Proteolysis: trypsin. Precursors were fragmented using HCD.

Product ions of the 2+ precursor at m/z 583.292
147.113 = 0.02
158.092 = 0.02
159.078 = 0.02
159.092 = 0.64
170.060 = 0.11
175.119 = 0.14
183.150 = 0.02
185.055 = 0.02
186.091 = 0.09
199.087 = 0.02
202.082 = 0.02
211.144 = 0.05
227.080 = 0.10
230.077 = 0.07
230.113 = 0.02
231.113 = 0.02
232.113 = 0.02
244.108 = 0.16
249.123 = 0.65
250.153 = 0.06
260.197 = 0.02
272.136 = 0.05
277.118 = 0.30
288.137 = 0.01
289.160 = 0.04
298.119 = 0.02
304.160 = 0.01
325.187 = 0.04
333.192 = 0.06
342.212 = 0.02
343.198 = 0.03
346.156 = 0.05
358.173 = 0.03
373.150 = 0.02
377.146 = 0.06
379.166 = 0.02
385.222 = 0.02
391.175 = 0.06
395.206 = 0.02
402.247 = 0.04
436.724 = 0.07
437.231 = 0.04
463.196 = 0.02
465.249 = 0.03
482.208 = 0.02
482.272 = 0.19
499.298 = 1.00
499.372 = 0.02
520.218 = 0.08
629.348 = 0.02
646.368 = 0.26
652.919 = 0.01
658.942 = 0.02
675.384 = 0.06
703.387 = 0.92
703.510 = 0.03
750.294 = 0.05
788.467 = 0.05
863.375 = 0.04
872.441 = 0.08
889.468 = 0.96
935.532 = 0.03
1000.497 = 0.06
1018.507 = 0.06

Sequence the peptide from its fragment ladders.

Precursor: m/z 583.292; charge: 2+; neutral mass: 1164.569 Da.

y series read C-terminus first; origin at water plus a proton (19.018):
y1 175.119: +156.101 = R
y2 289.160: +114.041 = N
y3 402.247: +113.087 = L/I
y4 499.298: +97.051 = P
y5 646.368: +147.070 = F
y6 703.387: +57.019 = G
y7 889.468: +186.081 = W
y8 1018.507: +129.039 = E
What is left from the last y ion to MH+: 147.07 = F

b series from the N-terminal end, starting value H+ (1.007):
b2 277.118: +276.111 = a gap that could be E + F
b3 463.196: +186.078 = W
b4 520.218: +57.022 = G

FEWGFPLNR matches; calculated mass 1164.572 Da. The mass differences alone cannot distinguish L from I.

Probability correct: 99%
Peaks accounted for: 175.119 (y1 +R), 289.160 (y2 +N), 402.247 (y3 +L), 499.298 (y4 +P), 250.153 (y4^2+), 646.368 (y5 +F), 703.387 (y6 +G), 889.468 (y7 +W), 1018.507 (y8 +E), 277.118 (b2 +FE), 463.196 (b3 +W), 520.218 (b4 +G), 158.092 (y1-NH3), 272.136 (y2-NH3), 385.222 (y3-NH3), 482.272 (y4-NH3), 872.441 (y7-NH3), 436.724 (y7-NH3^2+), 1000.497 (y8-H2O), 249.123 (a2), 183.150 (int(PL-CO)), 211.144 (int(PL)), 244.108 (int(WG)), 325.187 (int(PLN)), 373.150 (int(EWG)), 391.175 (int(WGF)), 159.092 (W immonium)